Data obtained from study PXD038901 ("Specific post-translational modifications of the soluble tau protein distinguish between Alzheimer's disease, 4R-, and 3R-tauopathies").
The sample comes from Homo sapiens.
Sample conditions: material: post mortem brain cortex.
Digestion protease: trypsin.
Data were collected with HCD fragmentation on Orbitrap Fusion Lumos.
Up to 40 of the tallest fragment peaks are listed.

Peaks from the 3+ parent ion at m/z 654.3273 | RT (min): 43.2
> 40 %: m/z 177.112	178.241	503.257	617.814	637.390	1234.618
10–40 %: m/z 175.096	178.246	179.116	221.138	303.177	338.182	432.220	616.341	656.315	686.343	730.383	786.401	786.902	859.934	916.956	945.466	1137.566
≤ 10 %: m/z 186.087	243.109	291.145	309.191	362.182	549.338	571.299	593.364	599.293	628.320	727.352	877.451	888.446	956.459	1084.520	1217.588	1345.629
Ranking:
- AGGGFSLHPPYFNLAEGAR: secure, 99%
Modifications: none
Molecular formula: C90H129N25O25
Intensity explained: 56%
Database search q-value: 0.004
Specificity: one end was not made by the enzyme
Residues whose order the peaks leave open: S6-L7, P10-Y11, G17-R19
Explained peaks:
y11	1234.618
y11(2+)	617.814
y5	503.257
y18(2+)	945.466
y17(2+)	916.956
y7	730.383
y4	432.220
y6	616.341
y10	1137.566
y3	303.177
int. SLH	338.182
y14(2+) isotope	786.902
y14(2+)	786.401
y12(2+)	686.343
y15(2+)	859.934
y8	877.451
y11-NH3	1217.588
b8	727.352
b11	1084.520
b4	243.109
b3	186.087
b13	1345.629
y16(2+)	888.446